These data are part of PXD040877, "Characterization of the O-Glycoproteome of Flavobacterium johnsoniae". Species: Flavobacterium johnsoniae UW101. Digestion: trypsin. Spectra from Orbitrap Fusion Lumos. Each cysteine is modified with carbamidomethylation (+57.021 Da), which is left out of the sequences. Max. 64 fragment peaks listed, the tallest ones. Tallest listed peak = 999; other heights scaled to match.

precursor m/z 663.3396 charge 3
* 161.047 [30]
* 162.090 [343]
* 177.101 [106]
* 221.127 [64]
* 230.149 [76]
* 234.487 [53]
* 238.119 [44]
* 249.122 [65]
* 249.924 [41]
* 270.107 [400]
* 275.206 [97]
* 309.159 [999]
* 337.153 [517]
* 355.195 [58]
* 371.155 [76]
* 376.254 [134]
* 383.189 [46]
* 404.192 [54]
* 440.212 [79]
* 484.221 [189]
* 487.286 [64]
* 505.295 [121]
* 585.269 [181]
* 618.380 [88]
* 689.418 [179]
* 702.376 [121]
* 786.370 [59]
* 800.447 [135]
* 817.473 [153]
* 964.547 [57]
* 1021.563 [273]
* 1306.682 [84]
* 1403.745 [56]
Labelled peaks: 221.127 = internal FT-CO, 230.149 = internal TK, 249.122 = internal FT, 270.107 = internal PGD, 275.206 = y2+, 309.159 = a2+, 337.153 = b2+, 371.155 = internal TPGD, 376.254 = y3+, 383.189 = internal PGDL, 404.192 = internal GFQA, 440.212 = internal PGDLG, 484.221 = b3+, 487.286 = y4-H2O+, 505.295 = y4+, 585.269 = b4+, 618.380 = y5+, 689.418 = y6+, 702.376 = y13++, 800.447 = y7-NH3+, 817.473 = y7+, 964.547 = y8+, 1021.563 = y9+, 1306.682 = y12+, 1403.745 = y13+
Proposed peptides:
1. [+26.0157]-FYFTPGDLGFQAIETKK - fairly high, 90%
Modified residues: an acetaldehyde adduct on the N-terminus
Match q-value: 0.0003
Species: Flavobacterium johnsoniae
Residues whose order the peaks leave open: F1-Y2, G6-L8